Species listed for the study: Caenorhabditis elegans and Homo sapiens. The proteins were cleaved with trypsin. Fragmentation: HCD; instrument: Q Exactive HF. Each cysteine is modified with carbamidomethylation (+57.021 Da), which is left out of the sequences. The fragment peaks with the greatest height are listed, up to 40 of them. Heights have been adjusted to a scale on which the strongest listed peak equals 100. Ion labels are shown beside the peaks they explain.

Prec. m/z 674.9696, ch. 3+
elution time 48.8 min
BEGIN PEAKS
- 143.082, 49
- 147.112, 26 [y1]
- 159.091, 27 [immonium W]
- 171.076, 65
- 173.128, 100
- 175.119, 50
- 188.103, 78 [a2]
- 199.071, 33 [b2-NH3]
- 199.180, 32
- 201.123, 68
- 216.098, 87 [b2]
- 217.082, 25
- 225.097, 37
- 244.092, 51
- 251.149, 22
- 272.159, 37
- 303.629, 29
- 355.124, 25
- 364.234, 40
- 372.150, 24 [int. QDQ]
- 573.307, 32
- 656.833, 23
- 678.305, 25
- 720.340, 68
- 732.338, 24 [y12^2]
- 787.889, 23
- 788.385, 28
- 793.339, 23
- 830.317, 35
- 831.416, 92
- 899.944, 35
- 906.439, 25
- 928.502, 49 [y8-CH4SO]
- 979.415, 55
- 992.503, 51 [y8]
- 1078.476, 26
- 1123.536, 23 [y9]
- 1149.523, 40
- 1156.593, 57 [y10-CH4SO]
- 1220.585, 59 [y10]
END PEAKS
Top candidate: NTSEQDQPMGGWEM[Oxidation]IRK (confidence 90%)
Elemental formula: C83H131N25O30S2; Mass error: -3.2 ppm; Explained intensity: 32%; Organism: Homo sapiens; Measured neutral mass: 2021.887 Da; Order not shown by the fragments: N1-T2, S3-Q5, D6-Q7, G10-R16